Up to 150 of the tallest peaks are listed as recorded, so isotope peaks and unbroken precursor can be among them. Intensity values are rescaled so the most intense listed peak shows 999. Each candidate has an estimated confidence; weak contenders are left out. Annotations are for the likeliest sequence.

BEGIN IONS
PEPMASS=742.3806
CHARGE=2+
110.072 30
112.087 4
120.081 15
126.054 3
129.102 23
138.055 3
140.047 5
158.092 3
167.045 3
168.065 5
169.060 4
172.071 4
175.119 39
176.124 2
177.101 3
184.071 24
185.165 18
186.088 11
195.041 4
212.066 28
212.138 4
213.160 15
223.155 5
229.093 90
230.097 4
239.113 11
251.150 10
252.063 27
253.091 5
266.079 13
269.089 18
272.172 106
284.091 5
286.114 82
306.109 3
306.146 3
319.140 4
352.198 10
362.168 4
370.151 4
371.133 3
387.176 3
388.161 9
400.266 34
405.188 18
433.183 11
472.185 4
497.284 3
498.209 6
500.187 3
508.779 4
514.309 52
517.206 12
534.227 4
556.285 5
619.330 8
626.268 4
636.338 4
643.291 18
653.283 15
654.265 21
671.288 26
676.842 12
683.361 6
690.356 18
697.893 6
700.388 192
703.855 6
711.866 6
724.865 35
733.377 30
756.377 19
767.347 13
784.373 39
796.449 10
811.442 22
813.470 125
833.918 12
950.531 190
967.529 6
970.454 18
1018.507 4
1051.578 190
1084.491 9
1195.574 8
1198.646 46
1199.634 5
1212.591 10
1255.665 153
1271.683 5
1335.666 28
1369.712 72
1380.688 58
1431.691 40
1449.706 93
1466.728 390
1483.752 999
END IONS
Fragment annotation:
imm H 110.072
imm R-NH3 112.087
imm F 120.081
y1-NH3 158.092
internal NG 172.071
y1 175.119
y1 isotope 176.124
b2-NH3 212.066
internal HL-CO 223.155
b2 229.093
b2 isotope 230.097
internal TH 239.113
internal HL 251.150
b3-NH3 269.089
y2 272.172
b3 286.114
internal GFT 306.146
internal NGF 319.140
internal THL 352.198
y3 400.266
a4 405.188
b4 433.183
y4-NH3 497.284
y4 514.309
b5-NH3 517.206
b5 534.227
y10-H2O^2 619.330
a6 643.291
b6-H2O 653.283
b6-NH3 654.265
b6 671.288
y11-NH3^2 676.842
y5-NH3 683.361
y5 700.388
precursor-H2O^2 733.377
a7 756.377
b7-NH3 767.347
b7 784.373
y6-NH3 796.449
y6 813.470
y7 950.531
b8 970.454
y8 1051.578
b9 1084.491
b10-NH3 1195.574
y9 1198.646
b10 1212.591
y10 1255.665
y11 1369.712
precursor 1483.752
Assignment: NNGFTHLWNKPR
Estimated probability: 99%
Alternative assignments: -
Modifications: none
Chemical formula: C67H98N22O17
Theoretical neutral mass: 1482.7480 Da
Share of listed intensity explained: 75%
Cleavages seen: 11 of 11
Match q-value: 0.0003
From protein: Lipocalin/cytosolic fatty-acid binding domain-containing protein (NEMVEDRAFT_v1g170611, A7SH61)
Neutral mass: 1482.747 Da

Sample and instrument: organism=Nematostella vectensis. Proteins were subjected to digestion with trypsin. Tandem mass spectra were obtained on Q Exactive. Fragment m/z values are singly charged equivalents where a charge could be assigned, and as recorded otherwise.